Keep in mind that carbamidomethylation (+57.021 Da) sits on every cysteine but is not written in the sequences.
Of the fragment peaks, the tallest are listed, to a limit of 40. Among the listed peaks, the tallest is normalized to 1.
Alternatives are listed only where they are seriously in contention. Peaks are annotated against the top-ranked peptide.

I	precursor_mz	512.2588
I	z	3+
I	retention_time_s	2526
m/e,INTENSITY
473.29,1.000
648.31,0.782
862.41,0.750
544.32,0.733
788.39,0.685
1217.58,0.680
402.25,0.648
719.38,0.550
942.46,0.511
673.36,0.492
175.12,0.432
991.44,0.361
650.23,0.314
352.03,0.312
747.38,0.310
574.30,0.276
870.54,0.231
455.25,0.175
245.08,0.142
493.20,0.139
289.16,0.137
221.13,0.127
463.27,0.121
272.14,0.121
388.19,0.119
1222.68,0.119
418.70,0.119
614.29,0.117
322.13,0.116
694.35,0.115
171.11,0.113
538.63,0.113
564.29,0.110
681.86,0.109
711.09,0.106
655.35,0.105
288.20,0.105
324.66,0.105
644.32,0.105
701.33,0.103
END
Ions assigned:
  175.12 y_1
  289.16 y_2
  402.25 y_3
  473.29 y_4
  544.32 y_5
  673.36 y_6
  788.39 y_7
  648.31 b_5
  324.66 b_5++
  747.38 b_6
  862.41 b_7
  991.44 b_8
  272.14 y_2-NH3
  655.35 y_6-H2O
  221.13 a_2
  719.38 a_6
  245.08 int DE
Ranked matches:
  TFRQDVDEAALNR: 0.99
Molecular formula: C64H103N21O23
Calculated mass: 1533.7536 Da
Matched intensity: 63%
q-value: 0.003

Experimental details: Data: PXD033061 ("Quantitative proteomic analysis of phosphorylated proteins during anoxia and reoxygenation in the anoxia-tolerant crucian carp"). Organism of origin: Carassius carassius. Sample details: material: brain; extract: phosphopeptides (TiO2 enrichment). The protein sample was treated with trypsin for digestion. The peptides were measured on Q Exactive.